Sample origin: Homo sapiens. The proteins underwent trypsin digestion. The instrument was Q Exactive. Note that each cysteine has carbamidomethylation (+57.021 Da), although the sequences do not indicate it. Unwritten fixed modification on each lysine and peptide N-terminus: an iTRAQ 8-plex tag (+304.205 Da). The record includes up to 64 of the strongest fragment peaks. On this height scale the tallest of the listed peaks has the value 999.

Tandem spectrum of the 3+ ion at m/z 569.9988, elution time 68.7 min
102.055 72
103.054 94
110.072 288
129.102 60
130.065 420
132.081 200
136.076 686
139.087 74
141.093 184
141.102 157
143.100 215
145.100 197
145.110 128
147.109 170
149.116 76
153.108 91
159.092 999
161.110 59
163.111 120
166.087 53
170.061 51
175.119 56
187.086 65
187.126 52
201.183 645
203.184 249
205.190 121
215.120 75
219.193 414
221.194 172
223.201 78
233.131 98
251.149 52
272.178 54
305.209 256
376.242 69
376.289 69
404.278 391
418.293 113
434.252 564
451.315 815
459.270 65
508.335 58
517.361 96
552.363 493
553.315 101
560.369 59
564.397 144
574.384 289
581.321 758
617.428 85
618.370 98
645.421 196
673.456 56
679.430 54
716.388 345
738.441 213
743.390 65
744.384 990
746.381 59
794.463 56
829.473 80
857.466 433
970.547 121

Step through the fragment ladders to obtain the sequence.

With a charge of 3+, the precursor at m/z 569.9988 amounts to 1706.975 Da as a neutral molecule.

The y ladder begins at 19.018 (water plus a proton) and is read from the C-terminus:
y1 451.315: +432.297 = K(+304.21)
y2 552.363: +101.048 = T
y3 738.441: +186.078 = W
What remains between the final y ion and the whole peptide (MH+)? 969.54 = a gap, left open

Beginning at a proton (1.007), read the b ions from the N-terminus:
b1 434.252: +433.245 = E with the terminal +304.21
b2 581.321: +147.069 = F
b3 744.384: +163.063 = Y
b4 857.466: +113.082 = L/I
b5 970.547: +113.081 = L/I
From the last b ion up to MH+ less water: 719.42 = a gap, left open

Match: EFYILWTK, calculated mass 1706.986 Da. The mass differences alone cannot distinguish L from I.

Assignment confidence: firm
Fragment assignments: 102.055 = imm. E, 136.076 = imm. Y, 159.092 = imm. W, 305.209 = cleaved tag, 434.252 = b1, 451.315 = y1, 552.363 = y2, 581.321 = b2, 716.388 = a3, 738.441 = y3, 744.384 = b3, 829.473 = a4, 857.466 = b4, 970.547 = b5